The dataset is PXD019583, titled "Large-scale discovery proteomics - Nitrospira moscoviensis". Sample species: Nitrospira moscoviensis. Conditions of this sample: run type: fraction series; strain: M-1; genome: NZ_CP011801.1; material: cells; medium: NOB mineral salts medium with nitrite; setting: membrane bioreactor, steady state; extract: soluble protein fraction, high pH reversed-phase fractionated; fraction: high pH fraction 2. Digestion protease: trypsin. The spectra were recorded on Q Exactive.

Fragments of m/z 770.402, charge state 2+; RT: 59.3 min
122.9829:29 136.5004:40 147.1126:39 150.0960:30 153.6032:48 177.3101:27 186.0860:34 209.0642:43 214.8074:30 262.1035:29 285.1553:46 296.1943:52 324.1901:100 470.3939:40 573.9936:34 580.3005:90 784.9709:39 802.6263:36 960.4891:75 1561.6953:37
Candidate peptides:
1. [-17.0265]-QIVANAGGEGSVVVEK: 60%
Fragment ions: 147.1126 -> y1, 186.0860 -> internal AGG, 285.1553 -> internal VAN, 296.1943 -> a3, 324.1901 -> b3, 580.3005 -> b6, 960.4891 -> y10